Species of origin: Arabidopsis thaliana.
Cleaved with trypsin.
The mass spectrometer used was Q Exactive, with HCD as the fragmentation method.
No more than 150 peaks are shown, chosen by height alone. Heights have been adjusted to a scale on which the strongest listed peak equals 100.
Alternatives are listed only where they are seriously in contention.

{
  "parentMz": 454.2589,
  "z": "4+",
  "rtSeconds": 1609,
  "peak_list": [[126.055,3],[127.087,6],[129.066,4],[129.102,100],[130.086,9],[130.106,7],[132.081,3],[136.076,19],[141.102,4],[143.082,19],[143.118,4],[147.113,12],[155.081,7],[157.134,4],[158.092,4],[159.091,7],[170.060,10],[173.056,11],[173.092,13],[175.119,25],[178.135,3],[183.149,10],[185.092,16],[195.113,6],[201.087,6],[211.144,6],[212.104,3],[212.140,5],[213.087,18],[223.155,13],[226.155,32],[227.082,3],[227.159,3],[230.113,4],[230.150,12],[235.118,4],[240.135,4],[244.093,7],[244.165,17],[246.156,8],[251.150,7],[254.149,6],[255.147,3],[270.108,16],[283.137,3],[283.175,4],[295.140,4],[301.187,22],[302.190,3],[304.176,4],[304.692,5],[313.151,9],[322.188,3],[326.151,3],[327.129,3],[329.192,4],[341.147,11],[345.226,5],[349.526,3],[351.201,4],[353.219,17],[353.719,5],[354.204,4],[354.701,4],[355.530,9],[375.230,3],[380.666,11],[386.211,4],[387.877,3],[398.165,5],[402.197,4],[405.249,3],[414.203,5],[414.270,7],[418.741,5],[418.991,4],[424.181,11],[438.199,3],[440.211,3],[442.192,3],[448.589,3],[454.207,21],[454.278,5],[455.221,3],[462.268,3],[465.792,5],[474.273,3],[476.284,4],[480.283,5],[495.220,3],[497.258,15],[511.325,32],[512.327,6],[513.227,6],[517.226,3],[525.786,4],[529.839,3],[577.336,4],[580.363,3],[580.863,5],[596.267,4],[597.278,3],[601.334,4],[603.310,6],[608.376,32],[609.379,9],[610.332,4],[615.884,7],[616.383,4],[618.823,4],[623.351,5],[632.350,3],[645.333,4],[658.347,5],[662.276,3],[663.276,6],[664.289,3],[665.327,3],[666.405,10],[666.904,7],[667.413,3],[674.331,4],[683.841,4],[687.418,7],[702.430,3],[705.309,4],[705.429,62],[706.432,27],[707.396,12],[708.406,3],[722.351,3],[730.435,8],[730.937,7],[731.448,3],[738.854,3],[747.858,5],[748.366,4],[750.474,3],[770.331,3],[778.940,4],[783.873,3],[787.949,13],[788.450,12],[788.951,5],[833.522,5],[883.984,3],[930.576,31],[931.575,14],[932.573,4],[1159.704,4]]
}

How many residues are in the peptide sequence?
Length: 19 residues.

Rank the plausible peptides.
AAPDGATATKPKPPPIGPK (99%)

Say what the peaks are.
y1-H2O (129.102), y1-NH3 (130.086), y1-H2O M+1 (130.106), b2 (143.082), y1 (147.113), int(GAT-H2O) (212.104), a3 (212.140), y2-H2O (226.155), y2-H2O M+1 (227.159), int(GAT) (230.113), b3 (240.135), int(DGA) (244.093), y2 (244.165), int(PDG) (270.108), y3-H2O (283.175), y3 (301.187), y3 M+1 (302.190), y6++ (304.692), int(APDG) (341.147), y7++ (353.219), y7++ M+1 (353.719), int(PPPI) (405.249), y4 (414.270), y17++++ (418.741), y17++++ M+1 (418.991), int(PDGAT) (442.192), int(PPPIG) (462.268), y9++ (465.792), y5 (511.325), y5 M+1 (512.327), int(PDGATA) (513.227), y10++ (529.839), y11++ (580.363), y6 (608.376), y6 M+1 (609.379), y12++ (615.884), y12++ M+1 (616.383), y13++ (666.405), y13++ M+1 (666.904), y7 (705.429), y7 M+1 (706.432), y15++ (730.435), y15++ M+1 (730.937), y16-H2O++ (778.940), y16++ (787.949), y16++ M+1 (788.450), y16++ M+2 (788.951), y8 (833.522), y9 (930.576), y9 M+1 (931.575), y9 M+2 (932.573)